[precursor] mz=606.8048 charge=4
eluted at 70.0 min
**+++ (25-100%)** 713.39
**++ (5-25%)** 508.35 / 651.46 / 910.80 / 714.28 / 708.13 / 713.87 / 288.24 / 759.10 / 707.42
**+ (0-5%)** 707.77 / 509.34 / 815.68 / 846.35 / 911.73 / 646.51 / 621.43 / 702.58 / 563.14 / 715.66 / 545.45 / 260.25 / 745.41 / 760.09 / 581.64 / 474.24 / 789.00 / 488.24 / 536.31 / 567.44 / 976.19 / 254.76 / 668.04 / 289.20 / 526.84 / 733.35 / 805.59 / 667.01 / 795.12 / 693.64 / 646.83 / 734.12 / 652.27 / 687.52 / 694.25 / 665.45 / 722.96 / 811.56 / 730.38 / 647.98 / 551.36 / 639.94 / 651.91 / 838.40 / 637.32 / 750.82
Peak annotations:
mz,ion
260.25,a2
288.24,b2
508.35,y4
509.34,y4 M+1
621.43,y5
646.51,y11++
651.46,y16+++
713.39,y17+++
910.80,y15++
Candidates:
1. TWWMDEFHPFIEALLPHVR	very high, 99%
Modified residues: none
Calculated monoisotopic mass: 2423.1885 Da
Intensity explained: 59%
Precursor neutral mass: 2423.190 Da

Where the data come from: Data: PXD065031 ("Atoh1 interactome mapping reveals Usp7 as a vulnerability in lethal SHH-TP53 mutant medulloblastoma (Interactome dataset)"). The analysed material came from Mus musculus. Sample conditions: material: SHH medulloblastoma tumor; health: SHH medulloblastoma; extract: Flag/HA tandem affinity purification, on-bead trypsin digest. Peptides were produced with trypsin as the protease. Precursors were fragmented using CID; instrument: LTQ Orbitrap Velos. The fragment scans are low resolution (about ±0.5 m/z).